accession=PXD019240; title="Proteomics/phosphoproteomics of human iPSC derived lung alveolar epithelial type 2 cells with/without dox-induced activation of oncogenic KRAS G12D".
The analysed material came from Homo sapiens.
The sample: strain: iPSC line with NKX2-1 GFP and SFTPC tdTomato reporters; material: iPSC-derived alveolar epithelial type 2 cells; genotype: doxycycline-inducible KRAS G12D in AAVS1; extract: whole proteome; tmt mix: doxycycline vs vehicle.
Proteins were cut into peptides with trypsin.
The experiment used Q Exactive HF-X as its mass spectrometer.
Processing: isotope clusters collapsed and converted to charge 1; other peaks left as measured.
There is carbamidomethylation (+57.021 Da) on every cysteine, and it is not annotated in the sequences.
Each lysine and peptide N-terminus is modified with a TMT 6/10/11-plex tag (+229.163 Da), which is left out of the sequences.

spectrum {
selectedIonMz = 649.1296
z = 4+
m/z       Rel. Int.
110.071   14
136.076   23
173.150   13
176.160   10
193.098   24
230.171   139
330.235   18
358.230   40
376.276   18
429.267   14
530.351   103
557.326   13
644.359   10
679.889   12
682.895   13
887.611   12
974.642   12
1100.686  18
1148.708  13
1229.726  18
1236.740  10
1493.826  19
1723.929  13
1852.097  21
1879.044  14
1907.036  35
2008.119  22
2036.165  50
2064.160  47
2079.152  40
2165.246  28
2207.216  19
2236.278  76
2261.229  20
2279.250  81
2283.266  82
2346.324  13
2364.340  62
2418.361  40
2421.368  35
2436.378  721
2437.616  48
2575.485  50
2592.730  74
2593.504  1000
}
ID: QAGASVKEESSSSKPGK (99%)
Molecular formula: C100[13C]16H197N25[15N]4O36
Calculated mass: 2592.4894 Da
Bonds covered: 12 of 16
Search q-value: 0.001
Measured neutral mass: 2592.489 Da
Residues whose order the peaks leave open: G3-A4, V6-K7, P15-G16
Matched peaks: 230.171 = tag ion; 330.235 = a1; 358.230 = b1; 376.276 = y1; 429.267 = b2; 530.351 = y3; 557.326 = b4; 644.359 = b5; 679.889 = b9++; 682.895 = y9++; 887.611 = y4; 974.642 = y5; 1100.686 = b7; 1148.708 = y7; 1229.726 = b8; 1493.826 = y10; 2036.165 = a14; 2064.160 = b14; 2165.246 = y15; 2236.278 = y16; 2593.504 = p